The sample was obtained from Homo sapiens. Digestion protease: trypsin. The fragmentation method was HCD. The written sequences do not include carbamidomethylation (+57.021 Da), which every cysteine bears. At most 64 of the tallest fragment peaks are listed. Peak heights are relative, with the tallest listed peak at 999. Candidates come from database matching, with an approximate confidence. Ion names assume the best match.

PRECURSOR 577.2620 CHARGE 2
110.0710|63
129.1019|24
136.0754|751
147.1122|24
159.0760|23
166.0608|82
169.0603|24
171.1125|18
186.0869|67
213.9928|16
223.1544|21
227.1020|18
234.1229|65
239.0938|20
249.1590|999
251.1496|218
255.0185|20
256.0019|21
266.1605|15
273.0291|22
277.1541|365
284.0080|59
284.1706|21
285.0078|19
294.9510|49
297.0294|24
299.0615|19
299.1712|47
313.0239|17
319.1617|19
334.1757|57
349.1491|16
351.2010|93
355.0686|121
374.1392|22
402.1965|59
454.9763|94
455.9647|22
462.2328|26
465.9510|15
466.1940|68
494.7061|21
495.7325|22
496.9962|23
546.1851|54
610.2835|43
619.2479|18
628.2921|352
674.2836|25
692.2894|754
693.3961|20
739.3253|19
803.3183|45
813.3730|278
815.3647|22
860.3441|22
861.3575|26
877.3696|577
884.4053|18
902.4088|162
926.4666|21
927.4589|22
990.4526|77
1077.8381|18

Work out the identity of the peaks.
y1-H2O	129.10
Y immonium	136.08
y1	147.11
int LG	171.11
int GQ	186.09
int PE	227.10
a2	249.16
b2	277.15
int LGQ	299.17
y3	319.16
b3	334.18
int PEM(ox)	374.14
y4-CH4SO	402.20
b4	462.23
y4	466.19
y9²⁺	495.73
int PEM(ox)GD	546.19
y6-CH4SO	628.29
y6-H2O	674.28
y6	692.29
y7-NH3	803.32
y8-CH4SO	813.37
y8-NH3	860.34
y8	877.37
y9	990.45

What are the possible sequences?
YLGQPEM(ox)GDK (almost certain, 99%)